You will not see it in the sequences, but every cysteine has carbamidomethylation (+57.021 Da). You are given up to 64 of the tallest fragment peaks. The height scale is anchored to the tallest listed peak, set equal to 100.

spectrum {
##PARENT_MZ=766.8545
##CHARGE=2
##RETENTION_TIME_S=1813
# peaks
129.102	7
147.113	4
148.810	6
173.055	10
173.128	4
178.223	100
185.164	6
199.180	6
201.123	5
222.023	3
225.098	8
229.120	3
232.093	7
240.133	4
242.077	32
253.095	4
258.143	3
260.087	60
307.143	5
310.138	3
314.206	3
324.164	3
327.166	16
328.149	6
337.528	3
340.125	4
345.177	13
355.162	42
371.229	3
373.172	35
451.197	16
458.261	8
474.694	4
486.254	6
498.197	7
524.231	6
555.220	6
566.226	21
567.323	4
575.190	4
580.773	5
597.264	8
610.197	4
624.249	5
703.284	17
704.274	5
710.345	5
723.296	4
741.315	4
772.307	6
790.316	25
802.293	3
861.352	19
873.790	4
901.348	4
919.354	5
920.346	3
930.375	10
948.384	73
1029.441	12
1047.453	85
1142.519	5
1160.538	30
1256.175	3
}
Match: DGSLIVSASHDGSCK (very strong)
Elemental formula: C61H101N19O25S | Intensity explained: 72% | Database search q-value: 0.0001 | Measured neutral mass: 1531.694 Da | Residues whose order the peaks leave open: D1-G2, G12-S13
Matched peaks: 129.102 -> y1-H2O | 147.113 -> y1 | 173.055 -> b2 | 173.128 -> internal SL-CO | 201.123 -> internal SL | 225.098 -> internal SH | 232.093 -> a3 | 240.133 -> internal GSL-H2O | 242.077 -> b3-H2O | 253.095 -> internal HD | 258.143 -> internal GSL | 260.087 -> b3 | 307.143 -> y2 | 314.206 -> internal SLI | 340.125 -> internal SHD | 345.177 -> a4 | 355.162 -> b4-H2O | 371.229 -> internal GSLI | 373.172 -> b4 | 451.197 -> y4 | 458.261 -> a5 | 474.694 -> y9(2+) | 486.254 -> b5 | 524.231 -> y10(2+) | 566.226 -> y5 | 580.773 -> y11(2+) | 703.284 -> y6 | 772.307 -> y7-H2O | 790.316 -> y7 | 861.352 -> y8 | 930.375 -> y9-H2O | 948.384 -> y9 | 1029.441 -> y10-H2O | 1047.453 -> y10 | 1142.519 -> y11-H2O | 1160.538 -> y11

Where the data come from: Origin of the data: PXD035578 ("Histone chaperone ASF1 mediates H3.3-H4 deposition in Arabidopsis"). The sample was obtained from Arabidopsis thaliana. For digestion, trypsin was used. Fragmentation technique: HCD.